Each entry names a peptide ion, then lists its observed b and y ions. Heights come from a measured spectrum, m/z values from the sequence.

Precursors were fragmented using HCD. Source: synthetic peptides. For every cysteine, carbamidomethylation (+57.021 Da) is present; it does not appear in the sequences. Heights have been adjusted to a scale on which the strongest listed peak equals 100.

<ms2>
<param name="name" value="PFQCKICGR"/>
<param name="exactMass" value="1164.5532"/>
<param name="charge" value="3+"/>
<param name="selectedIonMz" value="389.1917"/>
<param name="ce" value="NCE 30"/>
<mass>175.119 232.140 245.128 253.131 317.179 373.187 392.171 397.194 461.223 505.255 533.218 534.758 633.350 661.313 793.381 921.439</mass>
<rel_int>66.7 20.4 14.0 2.5 7.4 14.0 100.0 29.1 7.7 82.8 3.0 49.5 35.8 5.4 65.0 2.8</rel_int>
<assignment>"y1" "y2" "b2" "y4++" "y5++" "b3" "y3" "y6++" "y7++" "y4" "b4" "y8++" "y5" "b5" "y6" "y7"</assignment>
</ms2>

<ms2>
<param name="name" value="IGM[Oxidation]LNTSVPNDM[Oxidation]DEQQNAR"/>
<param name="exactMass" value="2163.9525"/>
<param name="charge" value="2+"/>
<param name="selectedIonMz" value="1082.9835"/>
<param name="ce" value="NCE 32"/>
<mass>171.113 175.119 246.156 318.148 360.199 431.232 488.258 545.275 616.316 646.323 667.276 745.359 832.423 860.386 1007.421 1122.448 1236.491 1333.544 1432.612 1519.644 1620.692 1734.735</mass>
<rel_int>3.8 5.4 5.0 34.8 7.7 5.9 6.3 5.5 12.0 2.9 5.8 18.0 3.3 4.9 7.9 2.6 3.4 100.0 6.1 10.4 4.7 2.6</rel_int>
<assignment>"b2" "y1" "y2" "b3" "y3" "b4" "y4" "b5" "y5" "b6" "y11++" "y6" "b8" "y7" "y8" "y9" "y10" "y11" "y12" "y13" "y14" "y15"</assignment>
</ms2>

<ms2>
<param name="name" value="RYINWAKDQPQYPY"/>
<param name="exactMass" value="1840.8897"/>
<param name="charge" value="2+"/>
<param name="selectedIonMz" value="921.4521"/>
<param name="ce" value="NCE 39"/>
<mass>182.081 279.134 320.172 433.256 442.197 524.272 547.299 588.301 636.828 700.857 733.378 804.415 932.510 1047.537 1175.596 1272.648 1400.707</mass>
<rel_int>4.0 100.0 8.0 11.3 9.5 12.9 26.3 6.8 5.6 2.0 21.9 46.5 14.6 57.3 12.7 2.7 3.2</rel_int>
<assignment>"y1" "y2" "b2" "b3" "y3" "b8++" "b4" "b9++" "b10++" "b11++" "b5" "b6" "b7" "b8" "b9" "b10" "b11"</assignment>
</ms2>

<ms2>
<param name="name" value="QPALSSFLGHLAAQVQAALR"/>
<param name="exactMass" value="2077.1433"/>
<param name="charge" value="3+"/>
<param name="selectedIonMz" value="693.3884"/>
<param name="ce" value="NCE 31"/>
<mass>175.119 226.119 288.203 359.240 410.240 430.277 497.272 558.336 589.344 617.854 647.351 657.404 674.396 747.931 785.463 791.447 834.963 856.500 891.505 927.023 927.537 975.550 1040.621 1234.702</mass>
<rel_int>23.4 5.6 8.1 7.0 4.5 12.3 14.0 34.9 17.6 9.6 4.4 31.0 22.6 10.5 27.0 31.0 52.8 49.6 7.7 10.7 100.0 5.0 35.0 9.6</rel_int>
<assignment>"y1" "b2" "y2" "y3" "b4" "y4" "b5" "y5" "y11++" "y12++" "b13++" "y6" "y13++" "y14++" "y7" "y15++" "y16++" "y8" "y17++" "y18++" "y9" "y19++" "y10" "y12"</assignment>
</ms2>

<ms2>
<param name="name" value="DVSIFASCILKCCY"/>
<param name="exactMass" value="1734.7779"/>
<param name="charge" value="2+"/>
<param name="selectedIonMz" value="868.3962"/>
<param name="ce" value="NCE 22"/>
<mass>182.081 215.103 302.135 342.112 415.219 502.142 552.238 562.287 617.829 630.237 633.324 661.291 697.844 717.833 720.356 743.321 761.349 777.859 856.406 880.387 993.471 1016.436 1103.468 1106.555 1174.505 1234.650 1321.574 1394.681 1434.658 1521.690</mass>
<rel_int>4.8 9.2 17.5 45.9 18.5 76.5 0.9 14.7 18.8 100.0 17.8 7.1 15.0 7.7 8.1 31.2 15.7 7.6 11.6 6.1 17.6 15.3 32.0 37.2 24.7 15.6 25.2 12.5 1.5 1.1</rel_int>
<assignment>"y1" "b2" "b3" "y2" "b4" "y3" "y8++" "b5" "b11++" "y4" "b6" "y10++" "b12++" "y11++" "b7" "y5" "y12++" "b13++" "y6" "b8" "b9" "y7" "y8" "b10" "y9" "b11" "y10" "b12" "y11" "y12"</assignment>
</ms2>